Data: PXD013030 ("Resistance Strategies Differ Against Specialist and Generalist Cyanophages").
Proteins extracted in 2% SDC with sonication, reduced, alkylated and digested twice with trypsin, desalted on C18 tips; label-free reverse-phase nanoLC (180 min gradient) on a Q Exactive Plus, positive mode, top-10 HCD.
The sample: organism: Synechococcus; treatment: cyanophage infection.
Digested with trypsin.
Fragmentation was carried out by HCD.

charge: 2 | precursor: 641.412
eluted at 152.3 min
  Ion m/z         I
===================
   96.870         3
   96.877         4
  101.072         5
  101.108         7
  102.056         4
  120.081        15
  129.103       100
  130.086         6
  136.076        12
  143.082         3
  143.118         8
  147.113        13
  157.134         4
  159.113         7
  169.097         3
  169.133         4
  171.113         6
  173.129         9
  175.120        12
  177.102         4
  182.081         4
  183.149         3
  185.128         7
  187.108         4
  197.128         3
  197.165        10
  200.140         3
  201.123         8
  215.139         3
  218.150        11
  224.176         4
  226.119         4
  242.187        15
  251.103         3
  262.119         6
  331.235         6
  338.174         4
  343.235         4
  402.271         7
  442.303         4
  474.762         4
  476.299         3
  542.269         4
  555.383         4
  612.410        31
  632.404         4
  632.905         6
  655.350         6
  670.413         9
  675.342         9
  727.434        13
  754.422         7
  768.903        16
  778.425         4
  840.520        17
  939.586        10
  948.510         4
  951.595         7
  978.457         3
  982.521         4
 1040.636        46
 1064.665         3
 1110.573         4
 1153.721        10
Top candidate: KITVLDPIALAK
Posterior probability: 0.99
Bonds covered: 10 of 11; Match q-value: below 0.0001; Residues the ladder does not order: P7-I8
Fragment ions:
147.113: y1
218.150: y2
331.235: y3
402.271: y4
612.410: y6
727.434: y7
840.520: y8
939.586: y9
1040.636: y10
1153.721: y11
242.187: b2
343.235: b3
442.303: b4
555.383: b5
670.413: b6
951.595: b9
476.299: b9²⁺
1064.665: b10
129.103: y1-H2O
130.086: y1-NH3
200.140: y2-H2O
201.123: y2-NH3
224.176: b2-H2O
101.108: a1
632.404: precursor-H2O²⁺
632.905: precursor-NH3²⁺
157.134: int(IA-CO)
185.128: int(IA)
197.128: int(IT-H2O)
215.139: int(IT)